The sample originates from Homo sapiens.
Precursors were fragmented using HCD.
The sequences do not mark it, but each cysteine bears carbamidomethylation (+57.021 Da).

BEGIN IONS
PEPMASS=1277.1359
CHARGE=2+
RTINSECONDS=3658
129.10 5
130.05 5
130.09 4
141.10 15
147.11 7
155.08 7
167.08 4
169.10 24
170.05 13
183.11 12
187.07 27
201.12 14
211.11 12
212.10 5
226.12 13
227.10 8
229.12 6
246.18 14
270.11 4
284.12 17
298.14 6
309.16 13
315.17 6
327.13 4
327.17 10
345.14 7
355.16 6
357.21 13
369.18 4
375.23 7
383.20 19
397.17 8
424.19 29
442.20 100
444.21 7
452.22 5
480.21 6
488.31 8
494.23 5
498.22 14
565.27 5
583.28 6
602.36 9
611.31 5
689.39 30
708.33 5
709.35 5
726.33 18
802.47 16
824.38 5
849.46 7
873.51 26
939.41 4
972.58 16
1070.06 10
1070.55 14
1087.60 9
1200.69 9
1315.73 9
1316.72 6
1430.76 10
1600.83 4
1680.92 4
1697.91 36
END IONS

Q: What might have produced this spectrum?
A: EVGEPAGTDPGLDDLDVALSNLEVK
Estimated probability: 0.99

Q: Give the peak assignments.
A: {"147.11": "y1", "246.18": "y2", "375.23": "y3", "488.31": "y4", "602.36": "y5", "689.39": "y6", "802.47": "y7", "873.51": "y8", "972.58": "y9", "1087.60": "y10", "1200.69": "y11", "1315.73": "y12", "1430.76": "y13", "1697.91": "y16", "849.46": "y16++", "1070.06": "y21++", "229.12": "b2", "583.28": "b6", "129.10": "y1-H2O", "130.09": "y1-NH3", "357.21": "y3-H2O", "211.11": "b2-H2O", "397.17": "b4-H2O", "494.23": "b5-H2O", "565.27": "b6-H2O", "201.12": "a2", "141.10": "internal-PA-CO", "155.08": "internal-PG", "169.10": "internal-PA", "187.07": "internal-GE", "226.12": "internal-PAG", "227.10": "internal-EP", "270.11": "internal-DPG", "284.12": "internal-GEP", "298.14": "internal-EPA", "315.17": "internal-LSN", "327.17": "internal-PAGT", "345.14": "internal-AGTD", "355.16": "internal-GEPA", "383.20": "internal-VGEP", "442.20": "internal-PAGTD", "444.21": "internal-SNLE", "498.22": "internal-PGLDD", "611.31": "internal-PGLDDL", "1070.55": "y21++ isotope"}

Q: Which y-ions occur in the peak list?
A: y1, y2, y3, y4, y5, y6, y7, y8, y9, y10, y11, y12, y13, y16 and y21.